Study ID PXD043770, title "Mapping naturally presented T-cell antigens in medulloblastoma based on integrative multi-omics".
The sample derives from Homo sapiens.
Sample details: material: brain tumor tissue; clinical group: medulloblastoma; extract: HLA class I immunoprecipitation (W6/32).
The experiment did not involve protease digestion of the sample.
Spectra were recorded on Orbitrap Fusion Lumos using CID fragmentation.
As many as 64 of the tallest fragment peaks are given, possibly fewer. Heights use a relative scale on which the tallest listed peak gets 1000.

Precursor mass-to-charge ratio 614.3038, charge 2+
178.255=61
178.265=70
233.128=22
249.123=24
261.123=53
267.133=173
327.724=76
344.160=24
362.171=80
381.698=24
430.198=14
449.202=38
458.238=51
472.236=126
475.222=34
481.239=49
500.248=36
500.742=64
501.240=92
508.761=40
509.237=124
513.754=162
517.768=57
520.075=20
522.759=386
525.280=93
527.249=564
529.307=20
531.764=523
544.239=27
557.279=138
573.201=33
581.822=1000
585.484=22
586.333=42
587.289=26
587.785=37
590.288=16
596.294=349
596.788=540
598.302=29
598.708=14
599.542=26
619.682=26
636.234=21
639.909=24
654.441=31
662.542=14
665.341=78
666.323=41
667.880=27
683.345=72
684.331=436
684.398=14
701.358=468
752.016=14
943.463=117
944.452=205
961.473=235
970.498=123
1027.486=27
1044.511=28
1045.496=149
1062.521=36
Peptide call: QESRISPYTF [99%]
Modified residues: none
Calculated mass: 1226.5932 Da
Explained intensity: 55%
Bond coverage: 6 of 9
Organism: Homo sapiens
Precursor neutral mass: 1226.593 Da
Order taken from the database: Q1-E2, S3-R4, I5-S6
Fragment assignments: internal-PY-CO at 233.128 | y2-H2O+ at 249.123 | internal-PY at 261.123 | y2+ at 267.133 | internal-PYT-H2O at 344.160 | internal-PYT at 362.171 | y3+ at 430.198 | internal-SPYT at 449.202 | b8-H2O++ at 472.236 | b8++ at 481.239 | b4+ at 501.240 | y4-H2O+ at 509.237 | b9-H2O++ at 522.759 | y4+ at 527.249 | b9++ at 531.764 | b6-H2O+ at 683.345 | b6-NH3+ at 684.331 | b6+ at 701.358 | b8-H2O+ at 943.463 | b8-NH3+ at 944.452 | b8+ at 961.473 | y8+ at 970.498 | b9-H2O+ at 1044.511 | b9-NH3+ at 1045.496 | b9+ at 1062.521